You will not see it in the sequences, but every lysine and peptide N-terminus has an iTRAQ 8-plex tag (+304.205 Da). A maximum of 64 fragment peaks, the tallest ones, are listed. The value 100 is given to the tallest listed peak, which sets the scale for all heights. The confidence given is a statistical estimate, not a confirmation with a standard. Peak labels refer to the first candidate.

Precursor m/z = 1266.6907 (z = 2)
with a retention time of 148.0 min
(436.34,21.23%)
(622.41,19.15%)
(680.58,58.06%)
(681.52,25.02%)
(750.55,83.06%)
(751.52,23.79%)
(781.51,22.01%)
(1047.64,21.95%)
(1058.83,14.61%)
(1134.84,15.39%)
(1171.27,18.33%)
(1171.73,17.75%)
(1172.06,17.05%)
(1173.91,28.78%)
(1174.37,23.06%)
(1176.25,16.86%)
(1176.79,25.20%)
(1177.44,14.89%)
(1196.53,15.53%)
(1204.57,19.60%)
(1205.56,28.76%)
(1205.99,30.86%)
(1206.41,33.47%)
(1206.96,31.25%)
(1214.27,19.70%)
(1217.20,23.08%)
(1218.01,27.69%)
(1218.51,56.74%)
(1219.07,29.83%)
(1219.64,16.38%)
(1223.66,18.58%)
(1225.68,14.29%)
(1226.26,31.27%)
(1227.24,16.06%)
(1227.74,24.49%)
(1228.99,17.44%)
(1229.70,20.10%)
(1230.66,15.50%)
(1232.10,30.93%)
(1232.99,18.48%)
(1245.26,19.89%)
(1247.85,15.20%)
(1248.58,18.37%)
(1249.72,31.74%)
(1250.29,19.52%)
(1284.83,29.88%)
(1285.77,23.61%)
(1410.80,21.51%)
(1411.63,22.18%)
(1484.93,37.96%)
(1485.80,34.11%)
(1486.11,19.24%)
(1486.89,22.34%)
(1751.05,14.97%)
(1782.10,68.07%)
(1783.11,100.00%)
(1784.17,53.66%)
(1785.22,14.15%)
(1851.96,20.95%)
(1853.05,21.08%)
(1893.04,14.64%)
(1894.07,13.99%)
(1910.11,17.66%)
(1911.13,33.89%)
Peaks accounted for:
ion	m/z
y6	680.58
y7	781.51
y11	1227.74
y12	1284.83
y14	1484.93
y17	1782.10
y18	1910.11
b1	436.34
b3	622.41
b4	750.55
b7	1047.64
b9	1247.85
b14	1751.05
b15	1851.96
b9-H2O	1229.70
y6 M+1	681.52
b4 M+1	751.52
y12 M+1	1285.77
y14 M+1	1485.80
b15 M+1	1853.05
Top hit: MSVQPTVSLGGFEITPPVVLR as its M+1 isotope [0.80]
Neutral mass: 2531.367 Da (M+1 peak)

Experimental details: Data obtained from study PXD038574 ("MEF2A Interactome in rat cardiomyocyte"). The sample material stems from Rattus norvegicus. Anti-Flag magnetic bead IP, acidic elution, trypsin digestion, iTRAQ 6-plex labelling, pooled, C18 desalting and high-pH reversed-phase fractionation; nano-LC C18 on Orbitrap Fusion with SPS-MS3 quantification. Conditions of this sample: strain: Sprague Dawley; material: primary neonatal cardiomyocytes; treatment: anti-Flag immunoprecipitation; medium: DMEM/F12 with 10% fetal bovine serum; mixed conditions: 3 Flag-MEF2A transfected and 3 non-transfected control IPs. The digestion used trypsin. Peptides were fragmented with CID and the spectra were recorded on Orbitrap Fusion. The fragment scans are low resolution (about ±0.5 m/z).